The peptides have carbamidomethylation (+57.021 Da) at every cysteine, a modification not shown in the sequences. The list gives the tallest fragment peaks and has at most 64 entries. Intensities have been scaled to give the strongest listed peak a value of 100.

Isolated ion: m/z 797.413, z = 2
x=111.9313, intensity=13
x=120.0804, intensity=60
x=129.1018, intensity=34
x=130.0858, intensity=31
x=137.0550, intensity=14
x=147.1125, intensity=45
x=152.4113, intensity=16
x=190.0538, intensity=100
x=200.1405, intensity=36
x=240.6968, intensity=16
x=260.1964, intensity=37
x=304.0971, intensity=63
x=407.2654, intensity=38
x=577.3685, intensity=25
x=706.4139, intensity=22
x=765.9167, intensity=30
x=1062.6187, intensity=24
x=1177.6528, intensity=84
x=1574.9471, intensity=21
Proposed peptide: (ac)-M(ox)NIDDKLEGLFLK
Reliability: very strong
Share of listed intensity explained: 79%
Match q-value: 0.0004
Stretches of unproven order: D5-L7, G9-L10
Annotation: 147.1125 y1, 260.1964 y2, 407.2654 y3, 577.3685 y5, 706.4139 y6, 1062.6187 y9, 1177.6528 y10, 190.0538 b1, 304.0971 b2, 129.1018 y1-18, 130.0858 y1-17, 120.0804 Imm-F

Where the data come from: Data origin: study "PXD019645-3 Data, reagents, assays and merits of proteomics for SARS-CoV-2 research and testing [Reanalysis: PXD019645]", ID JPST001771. Sample details: material: cells. Protein digestion was performed with trypsin. Instrument for these spectra: Orbitrap Fusion Lumos.